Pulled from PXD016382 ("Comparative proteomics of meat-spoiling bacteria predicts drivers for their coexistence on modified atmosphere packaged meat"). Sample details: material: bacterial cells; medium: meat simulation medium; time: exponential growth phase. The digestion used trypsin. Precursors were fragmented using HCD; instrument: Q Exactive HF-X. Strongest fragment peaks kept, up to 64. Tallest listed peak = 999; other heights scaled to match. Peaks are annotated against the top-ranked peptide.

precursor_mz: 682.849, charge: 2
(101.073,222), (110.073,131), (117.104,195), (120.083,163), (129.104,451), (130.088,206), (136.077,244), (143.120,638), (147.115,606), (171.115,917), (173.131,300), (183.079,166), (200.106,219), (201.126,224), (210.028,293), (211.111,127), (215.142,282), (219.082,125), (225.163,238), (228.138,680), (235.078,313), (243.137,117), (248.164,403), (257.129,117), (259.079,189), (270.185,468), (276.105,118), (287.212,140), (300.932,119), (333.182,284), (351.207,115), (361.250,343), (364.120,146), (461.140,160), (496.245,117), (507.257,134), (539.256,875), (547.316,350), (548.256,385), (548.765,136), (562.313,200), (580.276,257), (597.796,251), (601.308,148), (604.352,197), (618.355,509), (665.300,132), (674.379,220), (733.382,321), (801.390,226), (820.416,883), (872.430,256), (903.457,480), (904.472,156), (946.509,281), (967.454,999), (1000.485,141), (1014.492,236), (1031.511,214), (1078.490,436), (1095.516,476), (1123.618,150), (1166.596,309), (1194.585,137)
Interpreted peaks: y1 +K (147.115); y2 +T (248.164); y3 +L (361.250); y5 +GE (547.316); y6 +A (618.355); y7 +D (733.382); y8 +S (820.416); y9 +M(ox) (967.454); y10 +Q (1095.516); y10^2+ (548.256); y11 +V (1194.585); y11^2+ (597.796); b2 +GL (171.115); b3 +V (270.185); y1-H2O (129.104); y1-NH3 (130.088); y9-CH4SO (903.457); y10-CH4SO (1031.511); y10-NH3 (1078.490); y10-H2O^2+ (539.256); a2 (143.120); internal LT (215.142); internal VQ (228.138); internal M(ox)S (235.078); internal EL (243.137); internal QM(ox) (276.105); Imm-Q (101.073)
Rank 1: GLVQM(ox)SDAGELTK
Chance of being right: 0.99
Modified residues: oxidation on M5
Elemental formula: C56H97N15O22S
Theoretical neutral mass: 1363.6653 Da
Explained intensity: 63%
From protein: Aspartyl/glutamyl-tRNA(Asn/Gln) amidotransferase subunit B (gatB, A0A1D2LXJ6)
Protein's organism: Brochothrix thermosphacta
Observed mass: 1363.683 Da
Residues whose order the peaks leave open: G1-L2, G9-E10